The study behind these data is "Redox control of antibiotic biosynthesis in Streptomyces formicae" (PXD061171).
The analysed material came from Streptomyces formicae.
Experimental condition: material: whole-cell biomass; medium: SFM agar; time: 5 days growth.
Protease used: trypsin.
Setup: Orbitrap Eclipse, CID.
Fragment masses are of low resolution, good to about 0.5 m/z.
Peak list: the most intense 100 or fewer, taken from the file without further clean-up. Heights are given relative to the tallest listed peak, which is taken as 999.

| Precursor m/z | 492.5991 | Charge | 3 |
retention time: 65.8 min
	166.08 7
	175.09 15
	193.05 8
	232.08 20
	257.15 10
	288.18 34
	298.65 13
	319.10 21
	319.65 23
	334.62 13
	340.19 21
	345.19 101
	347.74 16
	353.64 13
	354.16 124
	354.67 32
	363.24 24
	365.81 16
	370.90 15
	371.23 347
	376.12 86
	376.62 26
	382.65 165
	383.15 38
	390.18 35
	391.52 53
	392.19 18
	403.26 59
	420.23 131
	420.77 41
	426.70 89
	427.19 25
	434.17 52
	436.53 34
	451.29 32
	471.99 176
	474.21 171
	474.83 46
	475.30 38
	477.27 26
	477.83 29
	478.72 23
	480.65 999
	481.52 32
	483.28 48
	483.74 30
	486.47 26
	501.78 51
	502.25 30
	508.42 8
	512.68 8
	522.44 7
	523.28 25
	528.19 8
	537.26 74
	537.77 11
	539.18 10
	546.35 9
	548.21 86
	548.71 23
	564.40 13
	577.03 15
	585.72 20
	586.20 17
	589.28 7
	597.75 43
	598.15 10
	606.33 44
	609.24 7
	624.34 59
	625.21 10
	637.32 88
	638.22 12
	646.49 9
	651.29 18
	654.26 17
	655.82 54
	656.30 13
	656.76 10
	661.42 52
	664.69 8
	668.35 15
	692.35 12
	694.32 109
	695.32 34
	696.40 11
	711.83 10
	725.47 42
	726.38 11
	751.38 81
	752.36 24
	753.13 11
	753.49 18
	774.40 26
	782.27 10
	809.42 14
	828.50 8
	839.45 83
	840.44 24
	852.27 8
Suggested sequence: [TMTpro]-AFTTGGYADLR
Assignment confidence: very strong, 99%
Runners-up: nothing close
Monoisotopic mass: 1474.7741 Da; Neutral mass: 1474.775 Da; Order not shown by the fragments: A1-F2, L10-R11
Labelled peaks:
- 288.18: y2
- 319.10: y5^2
- 376.12: y7^2 or b1
- 382.65: b5-H2O^2
- 403.26: y3
- 420.23: b6^2
- 426.70: y8^2
- 474.21: y4
- 477.27: y9^2
- 501.78: b7^2
- 523.28: b2
- 537.26: b8^2
- 606.33: b3-H2O
- 624.34: b3
- 625.21: b3 M+1
- 637.32: y5
- 638.22: y5 M+1
- 694.32: y6
- 695.32: y6 M+1
- 725.47: b4
- 726.38: b4 M+1
- 751.38: y7
- 752.36: y7 M+1
- 839.45: b6
- 840.44: b6 M+1